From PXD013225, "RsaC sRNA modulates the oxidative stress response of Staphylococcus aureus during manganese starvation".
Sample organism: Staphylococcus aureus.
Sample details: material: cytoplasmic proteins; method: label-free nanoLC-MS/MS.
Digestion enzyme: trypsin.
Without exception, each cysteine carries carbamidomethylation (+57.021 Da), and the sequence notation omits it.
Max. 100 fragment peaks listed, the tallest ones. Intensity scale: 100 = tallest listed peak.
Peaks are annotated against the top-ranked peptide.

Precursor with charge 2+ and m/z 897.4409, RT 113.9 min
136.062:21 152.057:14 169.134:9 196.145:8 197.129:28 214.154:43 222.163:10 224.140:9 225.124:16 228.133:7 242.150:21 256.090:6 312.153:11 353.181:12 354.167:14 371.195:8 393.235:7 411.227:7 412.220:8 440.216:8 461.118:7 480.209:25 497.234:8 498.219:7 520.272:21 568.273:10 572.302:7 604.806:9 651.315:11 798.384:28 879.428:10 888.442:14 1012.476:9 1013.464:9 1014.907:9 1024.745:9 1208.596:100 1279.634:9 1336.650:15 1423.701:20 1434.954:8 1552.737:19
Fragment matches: 169.134 (int PV-CO); 197.129 (int PV); 214.154 (a2); 224.140 (b2-H2O); 225.124 (b2-NH3); 242.150 (b2); 312.153 (int PVD); 353.181 (b3-H2O); 354.167 (b3-NH3); 371.195 (b3); 411.227 (int PVDV); 440.216 (b4-H2O); 497.234 (b5-H2O); 498.219 (b5-NH3); 520.272 (y5); 568.273 (b6-H2O); 604.806 (y11(2+)); 651.315 (y6); 798.384 (y7); 879.428 (b9-H2O); 888.442 (parent-H2O(2+)); 1012.476 (y9); 1208.596 (y11); 1279.634 (y12); 1336.650 (y13); 1423.701 (y14); 1552.737 (y15)
Candidates:
* QIESGAPVDVFMSANTK (near certain, 99%)
Modified residues: none
Formula: C77H124N20O27S
Calculated mass: 1792.8665 Da
Matched intensity: 75%
Bonds covered: 9 of 16
Precursor neutral mass: 1792.867 Da
Order taken from the database: Q1-I2, P7-V8, D9-V10, S13-K17